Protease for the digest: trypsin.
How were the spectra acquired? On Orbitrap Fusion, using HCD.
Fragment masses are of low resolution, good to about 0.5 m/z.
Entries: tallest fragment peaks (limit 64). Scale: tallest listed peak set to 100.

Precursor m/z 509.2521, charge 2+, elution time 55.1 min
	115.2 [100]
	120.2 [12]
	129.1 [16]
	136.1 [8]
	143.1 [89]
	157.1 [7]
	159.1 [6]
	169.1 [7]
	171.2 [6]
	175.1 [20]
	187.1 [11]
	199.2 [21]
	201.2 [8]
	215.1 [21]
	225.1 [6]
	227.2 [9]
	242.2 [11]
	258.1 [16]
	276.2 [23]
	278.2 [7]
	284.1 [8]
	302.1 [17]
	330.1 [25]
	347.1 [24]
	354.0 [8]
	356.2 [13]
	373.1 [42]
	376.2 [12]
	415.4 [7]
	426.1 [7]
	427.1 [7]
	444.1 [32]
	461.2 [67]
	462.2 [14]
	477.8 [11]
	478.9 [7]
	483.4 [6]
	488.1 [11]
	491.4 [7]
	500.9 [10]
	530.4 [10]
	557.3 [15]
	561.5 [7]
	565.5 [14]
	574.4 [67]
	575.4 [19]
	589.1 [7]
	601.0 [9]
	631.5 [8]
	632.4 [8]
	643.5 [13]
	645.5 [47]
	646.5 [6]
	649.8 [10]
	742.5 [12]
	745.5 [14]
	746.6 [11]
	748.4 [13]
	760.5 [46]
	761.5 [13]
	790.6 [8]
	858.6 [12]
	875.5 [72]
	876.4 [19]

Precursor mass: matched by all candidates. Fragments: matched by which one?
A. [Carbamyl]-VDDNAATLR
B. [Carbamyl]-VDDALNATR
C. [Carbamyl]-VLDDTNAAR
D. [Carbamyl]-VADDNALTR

Candidate B. Number of matched b and y ions: 7 for A, 14 for B, 3 for C and 7 for D.

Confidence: 0.85
Annotated peaks:
| m/z | ion |
|---|---|
| 115.2 | a1 |
| 143.1 | b1 |
| 157.1 | y1-H2O |
| 175.1 | y1 |
| 258.1 | b2 |
| 276.2 | y2 |
| 330.1 | y3-NH3 |
| 347.1 | y3 |
| 373.1 | b3 |
| 426.1 | b4-H2O |
| 444.1 | b4 |
| 461.2 | y4 |
| 462.2 | y4 iso1 |
| 557.3 | b5 or y5-NH3 |
| 574.4 | y5 |
| 575.4 | y5 iso1 |
| 645.5 | y6 |
| 646.5 | y6 iso1 |
| 760.5 | y7 |
| 761.5 | y7 iso1 |
| 875.5 | y8 |
| 876.4 | y8 iso1 |